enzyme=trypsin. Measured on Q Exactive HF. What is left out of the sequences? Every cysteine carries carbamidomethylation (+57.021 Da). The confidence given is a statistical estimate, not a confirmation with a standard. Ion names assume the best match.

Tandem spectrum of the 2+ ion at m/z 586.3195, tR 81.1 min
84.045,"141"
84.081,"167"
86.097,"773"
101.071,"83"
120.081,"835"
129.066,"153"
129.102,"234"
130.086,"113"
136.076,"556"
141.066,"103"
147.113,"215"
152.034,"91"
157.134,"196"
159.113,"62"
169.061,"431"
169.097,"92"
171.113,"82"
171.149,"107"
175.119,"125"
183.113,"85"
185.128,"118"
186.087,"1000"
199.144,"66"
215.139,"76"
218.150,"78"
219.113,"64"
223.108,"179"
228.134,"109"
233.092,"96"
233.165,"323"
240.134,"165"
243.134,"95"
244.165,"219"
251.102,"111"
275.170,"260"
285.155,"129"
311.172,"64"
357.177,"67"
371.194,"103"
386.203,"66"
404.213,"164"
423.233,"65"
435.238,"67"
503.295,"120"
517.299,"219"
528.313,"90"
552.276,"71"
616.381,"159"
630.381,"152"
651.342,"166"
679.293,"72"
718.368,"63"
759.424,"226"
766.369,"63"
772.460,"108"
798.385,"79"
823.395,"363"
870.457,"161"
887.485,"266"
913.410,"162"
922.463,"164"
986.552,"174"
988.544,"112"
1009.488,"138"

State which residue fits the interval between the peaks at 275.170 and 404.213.
The distance between the peaks is 129.043, which fits the residue mass of glutamate (E), 129.043.

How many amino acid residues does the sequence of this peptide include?
It contains 11 residues.

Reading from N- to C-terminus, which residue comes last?
K (lysine).

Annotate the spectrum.
84.05  immonium E-H2O
84.08  immonium K-NH3
86.10  immonium L/I
101.07  immonium Q
129.10  y1-H2O
130.09  y1-NH3
147.11  y1
169.06  b2-NH3
186.09  b2
218.15  y2
275.17  y3
285.16  b3
357.18  int VQE
371.19  int QEI
386.20  y4-H2O
404.21  y4
435.24  y8-H2O^2+
517.30  y5
630.38  y6
759.42  y7
870.46  y8-NH3
887.49  y8
986.55  y9

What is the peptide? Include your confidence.
GQVQEILEGAK (confident, 99%)

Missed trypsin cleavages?
The peptide contains none.

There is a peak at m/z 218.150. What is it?
mz=218.150; ion=y2; description=the last 2 residues (AK), charge 1+